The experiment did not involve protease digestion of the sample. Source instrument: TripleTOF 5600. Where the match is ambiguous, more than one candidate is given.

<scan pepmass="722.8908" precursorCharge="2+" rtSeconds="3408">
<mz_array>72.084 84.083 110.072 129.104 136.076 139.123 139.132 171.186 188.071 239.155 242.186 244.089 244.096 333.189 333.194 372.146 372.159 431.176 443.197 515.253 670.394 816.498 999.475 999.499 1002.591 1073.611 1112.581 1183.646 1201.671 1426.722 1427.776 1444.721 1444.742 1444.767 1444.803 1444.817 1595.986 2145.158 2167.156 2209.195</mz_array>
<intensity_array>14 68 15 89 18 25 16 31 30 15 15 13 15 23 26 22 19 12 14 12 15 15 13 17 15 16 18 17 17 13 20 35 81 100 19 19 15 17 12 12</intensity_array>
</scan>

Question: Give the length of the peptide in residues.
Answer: Length: 11 residues.

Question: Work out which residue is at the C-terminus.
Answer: That is tryptophan (W).

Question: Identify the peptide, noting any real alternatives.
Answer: NEQAWKEILKW
Conf.: 99%
Competing matches: none

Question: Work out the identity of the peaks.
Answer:
333.194 y2 +KW
816.498 y6
1002.591 y7 +W
1073.611 y8 +A
1201.671 y9 +Q
244.096 b2 +NE
372.146 b3 +Q
443.197 b4 +A
999.499 b8
1112.581 b9 +L
670.394 y5-H2O
1183.646 y9-H2O
1444.767 p

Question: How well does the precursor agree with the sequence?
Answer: The calculated value is m/z 722.8828, and the resulting error is +11.1 ppm.

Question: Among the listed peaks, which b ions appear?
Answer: b2, b3, b4, b8 and b9.

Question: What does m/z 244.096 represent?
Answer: The ion observed at m/z 244.096 is b2. It represents the first 2 residues (NE), charge 1+.